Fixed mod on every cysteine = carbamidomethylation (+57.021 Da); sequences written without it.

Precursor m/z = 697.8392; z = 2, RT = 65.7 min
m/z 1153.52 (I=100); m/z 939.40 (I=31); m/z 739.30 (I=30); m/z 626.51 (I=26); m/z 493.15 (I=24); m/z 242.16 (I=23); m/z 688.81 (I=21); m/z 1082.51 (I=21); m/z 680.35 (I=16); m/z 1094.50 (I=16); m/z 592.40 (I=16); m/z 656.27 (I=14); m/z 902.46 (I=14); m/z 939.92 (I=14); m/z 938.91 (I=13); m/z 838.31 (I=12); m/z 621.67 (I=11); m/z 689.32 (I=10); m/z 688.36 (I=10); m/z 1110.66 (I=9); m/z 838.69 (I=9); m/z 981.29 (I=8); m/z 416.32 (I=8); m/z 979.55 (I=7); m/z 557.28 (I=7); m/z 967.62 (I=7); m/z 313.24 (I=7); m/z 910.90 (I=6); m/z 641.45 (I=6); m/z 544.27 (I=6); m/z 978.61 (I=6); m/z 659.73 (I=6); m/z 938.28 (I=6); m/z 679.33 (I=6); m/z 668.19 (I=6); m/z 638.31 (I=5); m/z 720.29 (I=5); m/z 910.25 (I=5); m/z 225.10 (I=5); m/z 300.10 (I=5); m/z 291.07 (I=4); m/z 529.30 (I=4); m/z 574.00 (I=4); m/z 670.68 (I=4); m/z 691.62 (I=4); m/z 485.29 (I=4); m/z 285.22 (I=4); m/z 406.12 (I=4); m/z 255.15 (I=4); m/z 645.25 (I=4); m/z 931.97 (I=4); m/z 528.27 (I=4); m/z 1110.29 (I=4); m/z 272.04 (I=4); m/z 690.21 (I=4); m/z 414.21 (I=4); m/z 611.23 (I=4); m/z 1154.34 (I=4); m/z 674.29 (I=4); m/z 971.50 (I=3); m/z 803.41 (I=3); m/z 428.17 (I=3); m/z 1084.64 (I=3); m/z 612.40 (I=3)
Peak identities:
291.07: y3
406.12: y4
493.15: y5
592.40: y6
739.30: y7
838.31: y8
967.62: y9
1082.51: y10
1153.52: y11
641.45: y12^2+
242.16: b2
313.24: b3
428.17: b4
557.28: b5
656.27: b6
803.41: b7
902.46: b8
225.10: b2-NH3
638.31: b6-H2O
971.50: b9-H2O
285.22: a3
529.30: a5
688.81: precursor-H2O^2+
1154.34: y11 13C
Possible peptides:
- IQADEVFVSDGSK | very high, 99%
Cleavages seen: 10 of 12 | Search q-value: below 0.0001 | From protein: Aminotransferase class I/classII large domain-containing protein (AB1Y20_015274, A0AB34JX97) | Order not shown by the fragments: G11-K13

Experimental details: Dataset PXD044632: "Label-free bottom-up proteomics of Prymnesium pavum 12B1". organism=Prymnesium parvum. Sample conditions: strain: 12B1; material: lyophilized cell pellet; extract: tryptic peptides (urea/SDS lysate). Cleaved with trypsin. Run on Orbitrap Fusion, fragmented with CID. Fragment m/z values are accurate only to about 0.5.